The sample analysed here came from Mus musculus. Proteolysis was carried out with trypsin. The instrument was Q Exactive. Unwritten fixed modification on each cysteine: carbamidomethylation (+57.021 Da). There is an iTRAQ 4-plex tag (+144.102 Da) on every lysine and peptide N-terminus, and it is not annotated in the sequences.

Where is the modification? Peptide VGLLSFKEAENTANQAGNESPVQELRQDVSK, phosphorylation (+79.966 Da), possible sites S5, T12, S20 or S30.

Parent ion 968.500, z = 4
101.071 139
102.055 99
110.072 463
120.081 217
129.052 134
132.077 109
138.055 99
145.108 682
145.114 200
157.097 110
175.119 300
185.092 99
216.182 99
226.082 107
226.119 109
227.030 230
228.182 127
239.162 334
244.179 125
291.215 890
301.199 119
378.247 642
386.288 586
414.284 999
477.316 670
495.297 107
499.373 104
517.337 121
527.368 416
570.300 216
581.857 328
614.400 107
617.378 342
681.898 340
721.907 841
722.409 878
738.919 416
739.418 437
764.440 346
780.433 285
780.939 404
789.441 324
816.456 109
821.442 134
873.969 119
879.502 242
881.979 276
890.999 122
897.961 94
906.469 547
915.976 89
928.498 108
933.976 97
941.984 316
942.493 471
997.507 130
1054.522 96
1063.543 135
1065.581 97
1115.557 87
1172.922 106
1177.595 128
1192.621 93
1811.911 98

ion(s): b12++ at 789.441 and b14++ at 881.979 | fits: S20 | does not fit: T12. Agreement with y2+ at 378.247, y3+ at 477.316 and y11++ at 721.907 is found for S20 but not for S30. A modification at S20 accounts for b9++ at 617.378, b10++ at 681.898 and b11++ at 738.919, whereas one at S5 does not. Modification site S20, peptide VGLLSFKEAENTANQAGNES(ph)PVQELRQDVSK.

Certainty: near certain
Fragment annotation: 291.215 y1+ | 378.247 y2+ | 477.316 y3+ | 239.162 y3++ | 495.297 y7++ | 721.907 y11++ | 244.179 b1+ | 301.199 b2+ | 414.284 b3+ | 527.368 b4+ | 614.400 b5+ | 517.337 b7++ | 581.857 b8++ | 617.378 b9++ | 681.898 b10++ | 738.919 b11++ | 789.441 b12++ | 881.979 b14++ | 906.469 y15-H3PO4++ | 941.984 y16-H3PO4++ | 780.433 b12-H2O++ | 816.456 b13-NH3++ | 216.182 a1+ | 386.288 a3+ | 499.373 a4+ | 101.071 Imm-Q | 102.055 Imm-E | 120.081 Imm-F | 145.108 cleaved tag | 722.409 y11++ isotope | 739.418 b11++ isotope | 780.939 b12-H2O++ isotope | 942.493 y16-H3PO4++ isotope